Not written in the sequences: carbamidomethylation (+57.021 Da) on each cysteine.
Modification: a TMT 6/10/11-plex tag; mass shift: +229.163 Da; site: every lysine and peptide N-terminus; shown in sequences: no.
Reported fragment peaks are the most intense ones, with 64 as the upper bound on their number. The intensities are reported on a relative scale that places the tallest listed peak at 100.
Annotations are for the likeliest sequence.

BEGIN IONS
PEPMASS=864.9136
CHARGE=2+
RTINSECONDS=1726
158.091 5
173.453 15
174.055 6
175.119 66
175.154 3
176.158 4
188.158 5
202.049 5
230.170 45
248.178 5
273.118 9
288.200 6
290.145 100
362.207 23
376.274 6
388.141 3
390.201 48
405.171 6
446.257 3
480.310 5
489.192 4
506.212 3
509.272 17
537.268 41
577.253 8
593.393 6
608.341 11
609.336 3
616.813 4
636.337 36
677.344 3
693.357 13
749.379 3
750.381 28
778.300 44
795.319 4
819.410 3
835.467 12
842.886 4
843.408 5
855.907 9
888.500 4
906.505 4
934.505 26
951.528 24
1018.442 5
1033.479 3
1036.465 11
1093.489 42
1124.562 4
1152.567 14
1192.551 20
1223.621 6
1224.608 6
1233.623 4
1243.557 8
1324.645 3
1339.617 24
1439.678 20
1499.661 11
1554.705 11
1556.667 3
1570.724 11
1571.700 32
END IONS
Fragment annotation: [(158.091, "y(1)-NH3"), (175.119, "y(1)"), (230.170, "cleaved tag"), (273.118, "y(2)-NH3"), (290.145, "y(2)"), (362.207, "a(1)"), (388.141, "y(3)-NH3"), (390.201, "b(1)"), (405.171, "y(3)"), (489.192, "y(4)-NH3"), (506.212, "y(4)"), (509.272, "a(2)"), (537.268, "b(2)"), (577.253, "y(5)"), (608.341, "a(3)"), (636.337, "b(3)"), (693.357, "b(4)"), (750.381, "b(5)"), (778.300, "y(6)-NH3"), (795.319, "y(6)"), (855.907, "precursor-H2O^2+"), (906.505, "a(7)"), (934.505, "b(7)"), (1018.442, "y(9)-H2O"), (1036.465, "y(9)"), (1093.489, "y(10)"), (1152.567, "b(8)"), (1192.551, "y(11)"), (1223.621, "b(9)"), (1324.645, "b(10)"), (1339.617, "y(12)"), (1439.678, "b(11)"), (1554.705, "b(12)")]
Likeliest peptide: CFVGGLAW[+31.9898]ATDDR - very likely
PTMs: dioxidation on W8 | Chemical formula: C72[13C]4H114N19[15N]O24S | Monoisotopic mass: 1727.8140 Da | Precursor mass error: -0.8 ppm | Matched intensity: 77% | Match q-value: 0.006 | Measured neutral mass: 1727.813 Da | Residues the ladder does not order: L6-A7

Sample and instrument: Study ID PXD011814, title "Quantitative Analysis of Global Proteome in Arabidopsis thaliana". Species of origin: Arabidopsis thaliana. Conditions of this sample: material: seedling. The proteins were cleaved with trypsin. The fragmentation method was HCD, and the measurements were made on Q Exactive.